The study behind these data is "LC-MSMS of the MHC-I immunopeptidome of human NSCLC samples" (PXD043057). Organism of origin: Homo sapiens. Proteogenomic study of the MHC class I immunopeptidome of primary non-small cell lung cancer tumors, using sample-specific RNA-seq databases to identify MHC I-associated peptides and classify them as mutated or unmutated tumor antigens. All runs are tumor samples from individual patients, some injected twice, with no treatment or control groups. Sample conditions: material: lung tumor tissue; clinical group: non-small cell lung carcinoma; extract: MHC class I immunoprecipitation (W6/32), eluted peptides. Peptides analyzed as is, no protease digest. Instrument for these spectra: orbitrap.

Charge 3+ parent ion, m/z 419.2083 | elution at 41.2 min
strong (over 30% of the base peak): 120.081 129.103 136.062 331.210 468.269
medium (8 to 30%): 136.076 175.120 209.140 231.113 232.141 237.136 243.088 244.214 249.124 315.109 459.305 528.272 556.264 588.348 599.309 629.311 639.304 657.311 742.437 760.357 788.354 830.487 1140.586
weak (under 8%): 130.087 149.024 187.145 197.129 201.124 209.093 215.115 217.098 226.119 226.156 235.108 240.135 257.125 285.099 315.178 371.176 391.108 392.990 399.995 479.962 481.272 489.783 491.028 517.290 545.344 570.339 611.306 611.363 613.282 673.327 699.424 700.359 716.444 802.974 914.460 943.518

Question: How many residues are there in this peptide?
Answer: The peptide is 10 residues long.

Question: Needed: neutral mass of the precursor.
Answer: The calculation (m/z − 1.00728) × 3 returns 1254.603 Da.

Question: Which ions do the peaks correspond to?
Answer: 175.120 y1+; 232.141 y2+; 331.210 y3+; 468.269 y4+; 599.309 y5+; 700.359 y6+; 1140.586 y9+; 556.264 b4+; 657.311 b5+; 788.354 b6+; 215.115 y2-NH3+; 639.304 b5-H2O+; 235.108 a2+; 528.272 a4+; 760.357 a6+; 120.081 immonium F

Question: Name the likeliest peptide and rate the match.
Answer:
  DFRHTMHVGR [99%]

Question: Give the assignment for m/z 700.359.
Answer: Ion y6+ is the peak at m/z 700.359: the last 6 residues (TMHVGR), charge 1+.

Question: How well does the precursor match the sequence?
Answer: The expected m/z is 419.2086, making the error -0.7 ppm.

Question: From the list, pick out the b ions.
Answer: b4, b5 and b6.